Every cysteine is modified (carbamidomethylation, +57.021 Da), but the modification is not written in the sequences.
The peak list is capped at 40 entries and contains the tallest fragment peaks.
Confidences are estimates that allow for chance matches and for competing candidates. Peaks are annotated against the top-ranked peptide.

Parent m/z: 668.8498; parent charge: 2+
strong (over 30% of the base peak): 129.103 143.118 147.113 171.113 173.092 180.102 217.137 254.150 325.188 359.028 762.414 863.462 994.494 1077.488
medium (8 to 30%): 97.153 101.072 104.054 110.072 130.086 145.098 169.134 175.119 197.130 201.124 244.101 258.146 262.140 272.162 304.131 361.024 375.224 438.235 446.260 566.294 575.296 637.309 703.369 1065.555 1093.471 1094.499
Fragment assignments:
mz,ion
101.072,Q immonium
104.054,M immonium
129.103,y1-H2O+
130.086,y1-NH3+
143.118,a2+
145.098,internal-TA-CO
147.113,y1+
169.134,internal-PV-CO
171.113,b2+
173.092,internal-TA
197.130,internal-PV
201.124,internal-VT
254.150,b3-H2O+
258.146,y2-NH3+
272.162,b3+
304.131,internal-TAM
325.188,b4-H2O+
438.235,y3+
566.294,y4+
762.414,y6+
863.462,y7+
994.494,y8+
1065.555,y9+
Putative IDs: {"AVTAMTPVQYQK": "99%"}
Modified residues: none
Precursor mass error: -0.5 ppm
Explained intensity: 66%
Residues whose order the peaks leave open: A1-V2, P7-V8, Y10-Q11

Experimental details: Species of origin: Paracoccus denitrificans PD1222. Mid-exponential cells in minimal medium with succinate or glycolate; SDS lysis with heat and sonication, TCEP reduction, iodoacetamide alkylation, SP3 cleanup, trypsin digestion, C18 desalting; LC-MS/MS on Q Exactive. Experimental condition: strain: PD1222; material: cells; time: mid-exponential phase; extract: SDS lysate, tryptic peptides (SP3). Enzymatic digestion was performed using trypsin. Measured on Q Exactive.